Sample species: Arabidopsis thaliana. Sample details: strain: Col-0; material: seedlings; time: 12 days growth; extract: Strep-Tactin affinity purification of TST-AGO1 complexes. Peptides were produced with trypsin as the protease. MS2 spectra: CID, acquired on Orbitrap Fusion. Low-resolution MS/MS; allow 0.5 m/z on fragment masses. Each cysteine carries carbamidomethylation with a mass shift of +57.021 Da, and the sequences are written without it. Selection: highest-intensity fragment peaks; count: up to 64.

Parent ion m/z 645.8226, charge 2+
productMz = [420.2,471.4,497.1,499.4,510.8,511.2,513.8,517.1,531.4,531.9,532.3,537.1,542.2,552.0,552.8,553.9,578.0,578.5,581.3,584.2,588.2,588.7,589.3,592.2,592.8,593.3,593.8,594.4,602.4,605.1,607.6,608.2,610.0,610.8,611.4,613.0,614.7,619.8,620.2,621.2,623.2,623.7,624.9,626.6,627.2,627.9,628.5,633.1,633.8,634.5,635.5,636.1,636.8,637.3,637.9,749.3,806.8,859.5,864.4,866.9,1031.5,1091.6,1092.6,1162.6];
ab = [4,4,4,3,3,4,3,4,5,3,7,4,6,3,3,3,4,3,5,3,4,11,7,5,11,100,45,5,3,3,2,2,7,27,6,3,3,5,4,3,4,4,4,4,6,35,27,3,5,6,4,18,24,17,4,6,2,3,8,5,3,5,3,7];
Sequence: KANIDEAECLK (fairly confident, 90%)
Formula: C53H91N15O20S
Error: +1.6 ppm
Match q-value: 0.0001
Precursor neutral mass: 1289.631 Da
Identified fragments: 420.2: y(3), 532.3: y(4)-NH3, 542.2: b(5), 602.4: y(5)-H2O, 636.8: p-H2O^2, 749.3: y(6), 864.4: y(7), 1031.5: b(9), 1091.6: y(9), 1092.6: y(9) isotope, 1162.6: y(10)